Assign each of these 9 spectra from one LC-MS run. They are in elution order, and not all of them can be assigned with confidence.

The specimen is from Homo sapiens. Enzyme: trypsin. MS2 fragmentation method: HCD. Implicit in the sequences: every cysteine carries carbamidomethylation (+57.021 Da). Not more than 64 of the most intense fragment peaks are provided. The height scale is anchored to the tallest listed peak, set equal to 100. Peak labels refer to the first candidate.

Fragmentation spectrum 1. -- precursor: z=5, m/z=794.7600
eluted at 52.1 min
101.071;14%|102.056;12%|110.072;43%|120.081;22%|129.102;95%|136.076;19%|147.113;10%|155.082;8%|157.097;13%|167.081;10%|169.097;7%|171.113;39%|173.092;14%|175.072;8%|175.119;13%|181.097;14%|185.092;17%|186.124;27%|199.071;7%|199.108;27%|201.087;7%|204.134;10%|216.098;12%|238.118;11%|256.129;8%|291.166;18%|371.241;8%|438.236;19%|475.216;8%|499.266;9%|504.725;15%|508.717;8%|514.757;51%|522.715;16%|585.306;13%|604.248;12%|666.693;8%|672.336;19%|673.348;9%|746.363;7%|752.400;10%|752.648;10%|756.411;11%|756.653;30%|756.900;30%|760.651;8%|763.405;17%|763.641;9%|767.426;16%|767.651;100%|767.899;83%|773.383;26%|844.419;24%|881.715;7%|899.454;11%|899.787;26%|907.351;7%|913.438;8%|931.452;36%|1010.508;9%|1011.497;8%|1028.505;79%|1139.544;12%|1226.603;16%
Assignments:
147.113: y1
204.134: y2
291.166: y3
438.236: y4
585.306: y5
672.336: y6
773.383: y7
844.419: y8
931.452: y9
1028.505: y10
514.757: y10 2+
1226.603: y12
475.216: b5
522.715: b10 2+
129.102: y1-H2O
186.124: y2-H2O
913.438: y9-H2O
175.072: a2
238.118: int(PSA-H2O)
256.129: int(PSA)
101.071: Imm-Q
102.056: Imm-E
110.072: Imm-H
120.081: Imm-F
136.076: Imm-Y
Peptide call: DSGKSEESSHYSTEKESEKTAESQTPTPSATSFFSGK via the M+1 peak - 50%; else DSGKSEESSHYSTEKESEKTAESQ(+0.98)TPTPSATSFFSGK - 40%

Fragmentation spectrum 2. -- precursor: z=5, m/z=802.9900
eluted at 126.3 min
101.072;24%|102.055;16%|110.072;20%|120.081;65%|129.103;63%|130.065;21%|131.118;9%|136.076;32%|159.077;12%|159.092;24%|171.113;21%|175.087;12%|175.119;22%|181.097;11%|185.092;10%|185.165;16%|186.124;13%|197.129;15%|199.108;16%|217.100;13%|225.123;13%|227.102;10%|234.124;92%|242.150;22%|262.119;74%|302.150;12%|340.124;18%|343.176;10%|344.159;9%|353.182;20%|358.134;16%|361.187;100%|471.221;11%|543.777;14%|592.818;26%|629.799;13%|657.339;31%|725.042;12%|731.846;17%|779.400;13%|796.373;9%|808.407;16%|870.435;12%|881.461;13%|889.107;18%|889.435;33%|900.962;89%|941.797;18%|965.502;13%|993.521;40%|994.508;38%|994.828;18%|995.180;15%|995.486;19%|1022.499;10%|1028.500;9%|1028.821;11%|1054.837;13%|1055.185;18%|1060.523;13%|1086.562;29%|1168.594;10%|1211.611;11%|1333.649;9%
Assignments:
175.119: y1
881.461: y8
592.818: y10 2+
657.339: y11 2+
900.962: y15 2+
993.521: y17 2+
1086.562: y18 2+
1211.611: y20 2+
889.107: y23 3+
941.797: y25 3+
1060.523: y29 3+
262.119: b2
361.187: b3
343.176: b3-H2O
344.159: b3-NH3
234.124: a2
159.077: int(TG)
171.113: int(PT-CO)
181.097: int(PT-H2O)
186.124: int(GK)
199.108: int(PT)
242.150: int(IQ)
358.134: int(QGGD)
101.072: Imm-Q
102.055: Imm-E
110.072: Imm-H
120.081: Imm-F
136.076: Imm-Y
159.092: Imm-W
889.435: y23 3+ iso1
Peptide call: NFVIQGGDPTGTGTGGESYWGKPFKDEFRPNLSHTGR via the M+1 peak - 85%
Mods: none

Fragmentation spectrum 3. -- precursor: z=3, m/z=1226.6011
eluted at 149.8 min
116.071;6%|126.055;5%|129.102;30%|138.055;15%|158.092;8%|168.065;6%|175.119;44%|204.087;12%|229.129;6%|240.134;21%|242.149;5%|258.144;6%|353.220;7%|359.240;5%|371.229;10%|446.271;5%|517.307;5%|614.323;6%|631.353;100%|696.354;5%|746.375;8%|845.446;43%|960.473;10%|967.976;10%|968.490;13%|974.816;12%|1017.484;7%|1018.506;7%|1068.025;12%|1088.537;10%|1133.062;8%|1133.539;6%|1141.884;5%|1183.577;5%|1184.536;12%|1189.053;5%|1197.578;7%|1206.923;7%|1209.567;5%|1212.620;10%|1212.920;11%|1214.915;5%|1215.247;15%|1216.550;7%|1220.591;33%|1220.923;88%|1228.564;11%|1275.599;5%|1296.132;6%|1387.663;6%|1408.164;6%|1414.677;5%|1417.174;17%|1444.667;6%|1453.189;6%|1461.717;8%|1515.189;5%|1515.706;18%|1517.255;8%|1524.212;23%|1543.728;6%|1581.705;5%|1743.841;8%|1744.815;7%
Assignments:
175.119: y1
359.240: y3
446.271: y4
517.307: y5
631.353: y6
746.375: y7
845.446: y8
960.473: y9
1088.537: y10
696.354: y12 2+
967.976: y17 2+
1068.025: y19 2+
1183.577: y30 3+
258.144: b2
371.229: b3
1414.677: b11
1543.728: b12
1743.841: b14
1417.174: b23 2+
1524.212: b25 2+
158.092: y1-NH3
229.129: y2-NH3
614.323: y6-NH3
1461.717: y13-NH3
240.134: b2-H2O
353.220: b3-H2O
1408.164: b23-H2O 2+
1515.189: b25-H2O 2+
1515.706: b25-NH3 2+
1220.591: parent-H2O 3+
1220.923: parent-NH3 3+
242.149: int(LQ)
Peptide call: EKLQEEMLQREEAENTLQSFRQDVDNASLAR - 99%
Mods: none

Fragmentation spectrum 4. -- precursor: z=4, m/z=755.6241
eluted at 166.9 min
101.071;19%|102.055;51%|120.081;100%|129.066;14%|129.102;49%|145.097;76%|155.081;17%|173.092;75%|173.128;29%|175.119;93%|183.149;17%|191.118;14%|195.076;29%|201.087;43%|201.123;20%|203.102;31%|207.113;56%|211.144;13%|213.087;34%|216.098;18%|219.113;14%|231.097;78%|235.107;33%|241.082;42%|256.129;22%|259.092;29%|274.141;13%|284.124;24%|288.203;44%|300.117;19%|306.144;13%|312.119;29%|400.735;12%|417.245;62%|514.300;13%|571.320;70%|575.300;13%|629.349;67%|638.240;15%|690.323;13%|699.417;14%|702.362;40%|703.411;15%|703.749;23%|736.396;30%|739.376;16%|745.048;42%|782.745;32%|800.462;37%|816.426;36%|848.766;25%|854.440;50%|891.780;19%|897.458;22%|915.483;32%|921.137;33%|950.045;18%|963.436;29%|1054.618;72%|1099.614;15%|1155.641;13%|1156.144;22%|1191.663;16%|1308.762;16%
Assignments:
175.119: y1
417.245: y3
629.349: y11 2+
736.396: y13 2+
702.362: y18 3+
745.048: y19 3+
782.745: y20 3+
816.426: y21 3+
854.440: y22 3+
897.458: y23 3+
921.137: y24 3+
259.092: b2
241.082: b2-H2O
312.119: b3-H2O
102.055: a1
231.097: a2
173.092: int(EA-CO)
173.128: int(SL-CO)
201.087: int(EA)
201.123: int(SL)
207.113: int(SF-CO)
216.098: int(NT)
235.107: int(SF)
101.071: Imm-Q
120.081: Imm-F
Peptide call: EEAENTLQSFRQDVDNASLARLDLER - 90%
Mods: none

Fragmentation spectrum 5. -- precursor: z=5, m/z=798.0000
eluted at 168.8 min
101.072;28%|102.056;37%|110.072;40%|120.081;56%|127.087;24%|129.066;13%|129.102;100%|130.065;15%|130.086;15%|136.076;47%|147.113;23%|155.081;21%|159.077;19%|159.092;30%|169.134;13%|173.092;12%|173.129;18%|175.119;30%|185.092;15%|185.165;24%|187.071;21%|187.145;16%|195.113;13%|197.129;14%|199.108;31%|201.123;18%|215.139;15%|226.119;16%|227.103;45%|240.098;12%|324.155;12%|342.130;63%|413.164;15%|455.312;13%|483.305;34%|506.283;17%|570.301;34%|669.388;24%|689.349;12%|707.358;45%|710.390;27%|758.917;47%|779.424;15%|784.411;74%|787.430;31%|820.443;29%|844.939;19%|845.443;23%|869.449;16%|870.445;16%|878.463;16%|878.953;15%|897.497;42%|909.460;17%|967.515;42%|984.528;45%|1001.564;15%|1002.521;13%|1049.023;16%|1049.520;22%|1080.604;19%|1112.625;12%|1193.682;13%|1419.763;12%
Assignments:
147.113: y1
570.301: y6
707.358: y7
820.443: y8
967.515: y9
1080.604: y10
1193.682: y11
1419.763: y13
710.390: y13 2+
758.917: y14 2+
506.283: y14 3+
787.430: y15 2+
844.939: y16 2+
909.460: y17 2+
483.305: b4
669.388: b5
784.411: b6
897.497: b7
984.528: b8
1112.625: b9
878.463: b15 2+
1049.023: b18 2+
129.102: y1-H2O
130.086: y1-NH3
201.123: y2-NH3
689.349: y7-H2O
127.087: b2-NH3 2+
869.449: b15-H2O 2+
455.312: a4
155.081: int(GP)
159.077: int(GE-CO)
173.092: int(TA)
185.092: int(SP)
187.071: int(GE)
195.113: int(PP)
199.108: int(PE-CO)
227.103: int(PE)
324.155: int(PPE)
342.130: int(PED)
413.164: int(PEDA)
101.072: Imm-Q
102.056: Imm-E
110.072: Imm-H
120.081: Imm-F
159.092: Imm-W
845.443: y16 2+ iso1
1049.520: b18 2+ iso1
Peptide call: RLNVWDLSKIGEEQSPEDAEDGPPELLFIHGGHTAK via the M+1 peak - 85%
Mods: none

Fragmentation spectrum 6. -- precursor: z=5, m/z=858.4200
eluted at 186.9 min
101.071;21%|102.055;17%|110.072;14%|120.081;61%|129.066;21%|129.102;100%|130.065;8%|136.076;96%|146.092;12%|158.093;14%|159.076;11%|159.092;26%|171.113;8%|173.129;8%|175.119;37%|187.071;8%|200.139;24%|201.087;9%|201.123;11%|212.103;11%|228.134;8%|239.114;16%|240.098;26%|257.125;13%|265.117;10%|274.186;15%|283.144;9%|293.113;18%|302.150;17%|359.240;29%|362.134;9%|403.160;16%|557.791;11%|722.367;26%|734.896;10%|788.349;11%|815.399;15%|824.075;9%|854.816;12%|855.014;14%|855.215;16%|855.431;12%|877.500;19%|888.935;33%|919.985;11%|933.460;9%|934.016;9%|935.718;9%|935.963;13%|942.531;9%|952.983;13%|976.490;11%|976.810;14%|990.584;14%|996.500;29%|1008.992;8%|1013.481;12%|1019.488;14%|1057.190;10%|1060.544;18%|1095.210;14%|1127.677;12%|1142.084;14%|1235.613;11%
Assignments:
175.119: y1
359.240: y3
557.791: y10 2+
722.367: y13 2+
815.399: y15 2+
888.935: y16 2+
952.983: y17 2+
996.500: y18 2+
1060.544: y19 2+
1142.084: y20 2+
933.460: y24 3+
257.125: b2
158.093: y1-NH3
239.114: b2-H2O
240.098: b2-NH3
403.160: b3-NH3
788.349: b7-H2O
101.071: a1
854.816: parent-NH3 5+
159.076: int(AD-CO)
171.113: int(VA)
173.129: int(LS-CO)
187.071: int(AD)
200.139: int(AK)
201.087: int(EA)
201.123: int(LS)
228.134: int(NL)
265.117: int(YE-CO)
293.113: int(YE)
102.055: Imm-E
120.081: Imm-F
136.076: Imm-Y
159.092: Imm-W
855.014: parent-NH3 5+ iso1
855.215: parent-NH3 5+ iso2
Peptide call: QQYESVAAKNLQEAEEWYKSKFADLSEAANRNNDALR via the M+1 peak - 85%
Mods: none

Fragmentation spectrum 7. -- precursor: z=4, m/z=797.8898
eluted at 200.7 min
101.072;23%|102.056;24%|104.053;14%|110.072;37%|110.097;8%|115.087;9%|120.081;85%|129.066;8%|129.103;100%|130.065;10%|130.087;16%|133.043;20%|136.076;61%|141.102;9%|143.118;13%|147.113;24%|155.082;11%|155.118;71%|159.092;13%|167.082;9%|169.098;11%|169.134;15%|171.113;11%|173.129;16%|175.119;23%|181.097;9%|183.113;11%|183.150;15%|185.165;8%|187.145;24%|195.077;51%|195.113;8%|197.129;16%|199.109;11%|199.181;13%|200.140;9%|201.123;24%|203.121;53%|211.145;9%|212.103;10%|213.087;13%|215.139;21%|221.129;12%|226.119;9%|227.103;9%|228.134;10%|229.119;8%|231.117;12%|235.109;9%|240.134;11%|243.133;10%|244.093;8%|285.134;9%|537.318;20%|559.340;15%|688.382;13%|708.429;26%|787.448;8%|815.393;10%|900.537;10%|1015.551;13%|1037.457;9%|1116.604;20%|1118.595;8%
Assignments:
147.113: y1
559.340: y4
688.382: y5
787.448: y6
900.537: y7
1015.551: y8
1116.604: y9
1118.595: y20 2+
231.117: b2
129.103: y1-H2O
130.087: y1-NH3
203.121: a2
228.134: int(GGL)
244.093: int(EGG)
102.056: Imm-E
104.053: Imm-M
110.072: Imm-H
120.081: Imm-F
133.043: Imm-C(cam)
136.076: Imm-Y
Peptide call: VMCEGGRYTVGGLETFDSLTDLVEHFKK - 90%
Mods: only the fixed ones

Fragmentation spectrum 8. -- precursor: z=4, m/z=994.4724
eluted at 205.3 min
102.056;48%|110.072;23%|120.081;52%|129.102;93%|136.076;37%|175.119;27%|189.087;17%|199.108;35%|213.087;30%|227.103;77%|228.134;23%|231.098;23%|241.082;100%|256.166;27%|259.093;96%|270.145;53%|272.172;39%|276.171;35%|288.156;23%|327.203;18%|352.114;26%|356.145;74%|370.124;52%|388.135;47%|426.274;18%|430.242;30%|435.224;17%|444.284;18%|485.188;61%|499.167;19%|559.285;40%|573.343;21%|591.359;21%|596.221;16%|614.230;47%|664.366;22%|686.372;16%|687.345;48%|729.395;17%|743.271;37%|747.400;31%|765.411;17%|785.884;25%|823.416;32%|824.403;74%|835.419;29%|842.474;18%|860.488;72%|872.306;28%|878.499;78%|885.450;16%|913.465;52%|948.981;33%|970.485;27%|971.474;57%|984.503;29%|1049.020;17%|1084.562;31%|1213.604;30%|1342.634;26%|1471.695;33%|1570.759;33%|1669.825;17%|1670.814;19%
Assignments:
175.119: y1
272.172: y2
430.242: y4
559.285: y5
687.345: y6
824.403: y7
971.474: y8
1084.562: y9
1213.604: y10
1342.634: y11
1471.695: y12
1570.759: y13
785.884: y13 2+
1669.825: y14
835.419: y14 2+
913.465: y16 2+
948.981: y17 2+
984.503: y18 2+
1049.020: y19 2+
189.087: b2
288.156: b3
435.224: b4
664.366: b6
765.411: b7
878.499: b8
270.145: b3-H2O
747.400: b7-H2O
860.488: b8-H2O
199.108: int(TP)
227.103: int(PE)
228.134: int(AGV)
231.098: int(EE-CO)
241.082: int(EE-H2O)
256.166: int(GVV)
259.093: int(EE)
276.171: int(FK)
327.203: int(AGVV)
356.145: int(PEE)
370.124: int(EEE-H2O)
388.135: int(EEE)
444.284: int(KTTI)
485.188: int(PEEE)
614.230: int(PEEEE)
743.271: int(PEEEEE)
102.056: Imm-E
110.072: Imm-H
120.081: Imm-F
1670.814: y14 iso1
Peptide call: STVFKTTIPEEEEEEEEAAGVVVEEELFHQQ(+0.98)GTPR - 90%; else STVFKTTIPEEEEEEEEAAGVVVEEELFHQ(+0.98)QGTPR - 5%
Mods: deamidation on Q31

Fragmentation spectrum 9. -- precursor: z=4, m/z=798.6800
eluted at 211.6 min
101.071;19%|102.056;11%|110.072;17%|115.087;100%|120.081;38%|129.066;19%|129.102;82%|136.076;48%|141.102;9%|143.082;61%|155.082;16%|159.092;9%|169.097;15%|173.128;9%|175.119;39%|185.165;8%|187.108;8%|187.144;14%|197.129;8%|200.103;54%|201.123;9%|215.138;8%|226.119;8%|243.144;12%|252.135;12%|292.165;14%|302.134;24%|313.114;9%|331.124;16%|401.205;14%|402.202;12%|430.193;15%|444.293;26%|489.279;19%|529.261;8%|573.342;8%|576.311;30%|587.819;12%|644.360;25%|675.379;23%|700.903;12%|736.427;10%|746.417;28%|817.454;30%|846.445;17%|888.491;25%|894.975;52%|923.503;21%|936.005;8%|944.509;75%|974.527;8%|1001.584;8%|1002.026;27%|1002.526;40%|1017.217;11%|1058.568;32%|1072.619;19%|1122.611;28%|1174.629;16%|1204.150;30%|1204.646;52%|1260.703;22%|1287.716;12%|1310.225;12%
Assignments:
175.119: y1
444.293: y4
573.342: y5
846.445: y7
1072.619: y9
894.975: y15 2+
944.509: y16 2+
1002.026: y17 2+
1058.568: y18 2+
1122.611: y19 2+
1204.150: y20 2+
1310.225: y22 2+
143.082: b2
200.103: b3
1002.526: b19 2+
936.005: y16-NH3 2+
115.087: a2
101.071: int(AG-CO)
129.066: int(AG)
141.102: int(PA-CO)
169.097: int(PA)
197.129: int(VP)
292.165: int(YK)
302.134: int(SDV)
331.124: int(GASD)
401.205: int(SDVV)
102.056: Imm-E
136.076: Imm-Y
1204.646: y20 2+ iso1
Peptide call: AAGASDVVLYKIDVPANRYDLLCLEGLVR via the M+1 peak - 90%
Mods: only the fixed ones